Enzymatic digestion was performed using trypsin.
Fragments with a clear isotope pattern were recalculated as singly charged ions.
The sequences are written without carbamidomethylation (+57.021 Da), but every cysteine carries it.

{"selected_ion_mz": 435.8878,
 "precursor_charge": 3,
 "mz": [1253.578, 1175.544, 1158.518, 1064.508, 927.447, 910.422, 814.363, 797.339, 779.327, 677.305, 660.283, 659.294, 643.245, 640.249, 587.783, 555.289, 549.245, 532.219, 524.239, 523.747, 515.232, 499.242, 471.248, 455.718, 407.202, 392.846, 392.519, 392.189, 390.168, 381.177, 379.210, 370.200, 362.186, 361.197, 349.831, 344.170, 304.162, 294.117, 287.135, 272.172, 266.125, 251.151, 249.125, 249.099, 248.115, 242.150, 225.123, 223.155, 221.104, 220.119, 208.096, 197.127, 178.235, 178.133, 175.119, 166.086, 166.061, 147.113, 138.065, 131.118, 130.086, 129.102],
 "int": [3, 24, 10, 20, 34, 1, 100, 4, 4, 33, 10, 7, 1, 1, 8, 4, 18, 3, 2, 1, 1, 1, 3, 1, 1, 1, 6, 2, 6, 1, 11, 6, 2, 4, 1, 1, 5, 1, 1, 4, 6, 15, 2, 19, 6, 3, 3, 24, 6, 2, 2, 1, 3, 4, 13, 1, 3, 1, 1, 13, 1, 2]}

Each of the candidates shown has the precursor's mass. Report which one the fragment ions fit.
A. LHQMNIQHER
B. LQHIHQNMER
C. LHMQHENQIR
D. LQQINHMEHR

(B)

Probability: 99%
Peak labels: 175.12 y(1) | 223.16 int(HI-28) | 225.12 b(2)-17 | 242.15 b(2) | 251.15 int(HI) | 266.13 y(4)-18(2+) | 287.14 y(2)-17 | 304.16 y(2) | 361.20 b(3)-18 | 362.19 b(3)-17 | 370.20 b(6)-18(2+) | 379.21 b(3) | 455.72 y(7)-17(2+) | 523.75 y(8)-18(2+) | 524.24 y(8)-17(2+) | 532.22 y(4)-17 | 549.25 y(4) | 587.78 y(9)-18(2+) | 659.29 y(5)-18 | 660.28 y(5)-17 | 677.31 y(5) | 797.34 y(6)-17 | 814.36 y(6) | 910.42 y(7)-17 | 927.45 y(7) | 1064.51 y(8) | 1175.54 y(9)-17